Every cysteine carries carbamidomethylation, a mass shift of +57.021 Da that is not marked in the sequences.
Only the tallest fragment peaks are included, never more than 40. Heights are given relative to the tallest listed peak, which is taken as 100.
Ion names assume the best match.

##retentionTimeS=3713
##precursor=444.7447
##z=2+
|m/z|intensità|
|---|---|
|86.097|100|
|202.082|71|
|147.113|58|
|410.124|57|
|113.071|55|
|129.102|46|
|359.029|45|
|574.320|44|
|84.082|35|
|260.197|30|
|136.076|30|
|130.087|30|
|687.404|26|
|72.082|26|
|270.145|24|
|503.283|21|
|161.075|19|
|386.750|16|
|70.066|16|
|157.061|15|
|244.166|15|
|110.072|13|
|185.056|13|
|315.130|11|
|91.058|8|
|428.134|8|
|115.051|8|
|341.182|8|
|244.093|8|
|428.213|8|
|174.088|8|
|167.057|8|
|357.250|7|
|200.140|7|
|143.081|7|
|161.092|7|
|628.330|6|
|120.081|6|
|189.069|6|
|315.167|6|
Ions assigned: 84.082 Imm-K-NH3; 86.097 Imm-L/I; 129.102 y1-H2O+; 130.087 y1-NH3+; 147.113 y1+; 174.088 a2+; 185.056 b2-NH3+; 202.082 b2+; 244.093 internal NE; 260.197 y2+; 315.130 internal ANE; 315.167 b3+; 428.213 internal IANE; 503.283 y4+; 574.320 y5+; 687.404 y6+
Matches:
- SNIANEIK (prob. 0.99)
Elemental formula: C37H65N11O14
Calculated monoisotopic mass: 887.4712 Da
Mass error: +4.0 ppm
Intensity explained: 55%
Bonds covered: 5 of 7
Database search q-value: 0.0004
Protein: C-1-tetrahydrofolate synthase, cytoplasmic (ADE3, P07245)
Position in protein: 17-24
Species: Saccharomyces cerevisiae
Order not shown by the fragments: S1-N2, N5-E6

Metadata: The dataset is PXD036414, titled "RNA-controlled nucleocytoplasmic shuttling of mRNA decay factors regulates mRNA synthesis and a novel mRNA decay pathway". The sample under study is from Saccharomyces cerevisiae. Recorded for this sample: treatment: anti-FLAG pull-down (bait Xrn1-FLAG); extract: SDS-PAGE in-gel tryptic digest. Protein digestion was performed with trypsin. Spectra were acquired by HCD fragmentation; the instrument was Q Exactive.